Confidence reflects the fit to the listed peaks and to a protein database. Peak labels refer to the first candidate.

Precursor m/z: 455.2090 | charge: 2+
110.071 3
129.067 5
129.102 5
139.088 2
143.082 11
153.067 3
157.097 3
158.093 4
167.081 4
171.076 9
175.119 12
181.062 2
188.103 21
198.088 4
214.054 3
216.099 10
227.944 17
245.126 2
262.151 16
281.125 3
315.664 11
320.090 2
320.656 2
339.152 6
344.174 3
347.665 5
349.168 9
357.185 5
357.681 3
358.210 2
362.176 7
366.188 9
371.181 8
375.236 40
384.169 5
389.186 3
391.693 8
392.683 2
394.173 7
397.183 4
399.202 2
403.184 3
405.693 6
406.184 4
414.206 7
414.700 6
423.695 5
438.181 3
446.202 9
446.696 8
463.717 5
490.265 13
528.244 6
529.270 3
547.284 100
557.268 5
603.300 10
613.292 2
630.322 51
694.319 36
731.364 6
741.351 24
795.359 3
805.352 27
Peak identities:
y1 +R	175.119
y2 +S	262.151
y3 +L	375.236
y4 +D	490.265
y5 +G	547.284
y6 +M[Oxidation]	694.319
y6²⁺	347.665
b2 +NT	216.099
y1-NH3	158.093
y2-NH3	245.126
y3-NH3	358.210
y5-H2O	529.270
y6-CH4SO	630.322
y6-CH4SO²⁺	315.664
y6-NH3²⁺	339.152
y7-CH4SO	731.364
y7-H2O²⁺	389.186
b2-H2O	198.088
a2	188.103
precursor-H2O²⁺	446.202
precursor-NH3²⁺	446.696
internal M[Oxidation]GD	320.090
Interpretation: NTM[Oxidation]GDLSR
Match probability: 0.99
Modified residues: oxidation on M3
Elemental formula: C34H60N12O15S
Theoretical neutral mass: 908.4022 Da
Precursor error: +1.4 ppm
Share of listed intensity explained: 58%
Cleavages seen: 6 of 7
Observed mass: 908.403 Da
Order not shown by the fragments: N1-T2

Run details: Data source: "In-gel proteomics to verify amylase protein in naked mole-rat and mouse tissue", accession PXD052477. The study covers Mus musculus and Heterocephalus glaber. Recorded for this sample: extract: in-gel tryptic digest. Enzymatic digestion was performed using trypsin. Acquired on Orbitrap Exploris 480 with HCD.